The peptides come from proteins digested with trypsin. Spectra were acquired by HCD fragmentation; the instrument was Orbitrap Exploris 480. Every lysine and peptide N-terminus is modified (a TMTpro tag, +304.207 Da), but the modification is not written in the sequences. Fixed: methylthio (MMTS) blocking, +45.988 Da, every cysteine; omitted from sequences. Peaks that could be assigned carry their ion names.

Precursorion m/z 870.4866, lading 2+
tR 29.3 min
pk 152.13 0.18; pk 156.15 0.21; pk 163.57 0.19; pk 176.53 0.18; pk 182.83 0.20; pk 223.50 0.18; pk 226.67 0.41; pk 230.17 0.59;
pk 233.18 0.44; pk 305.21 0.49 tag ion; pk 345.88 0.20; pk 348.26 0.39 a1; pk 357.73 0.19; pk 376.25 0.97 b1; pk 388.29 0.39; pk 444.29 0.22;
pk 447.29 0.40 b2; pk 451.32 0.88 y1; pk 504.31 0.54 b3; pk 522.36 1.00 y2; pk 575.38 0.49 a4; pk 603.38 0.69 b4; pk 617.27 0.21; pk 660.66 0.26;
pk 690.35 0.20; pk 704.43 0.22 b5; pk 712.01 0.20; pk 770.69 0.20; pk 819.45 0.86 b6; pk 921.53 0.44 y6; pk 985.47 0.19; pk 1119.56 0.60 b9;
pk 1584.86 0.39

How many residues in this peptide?
Its length is 12 residues.

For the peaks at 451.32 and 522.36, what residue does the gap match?
Observed 71.04, residue mass 71.04, matched to alanine (A).

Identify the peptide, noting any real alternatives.
  AAGVTDGNEVAK (0.99)

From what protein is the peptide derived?
Adenosine 5'-monophosphoramidase HINT2 (HINT2, Q9BX68), residues 31 to 42.

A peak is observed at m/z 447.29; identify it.
At m/z 447.29 the ion is b2, which denotes the first 2 residues (AA), charge 1+.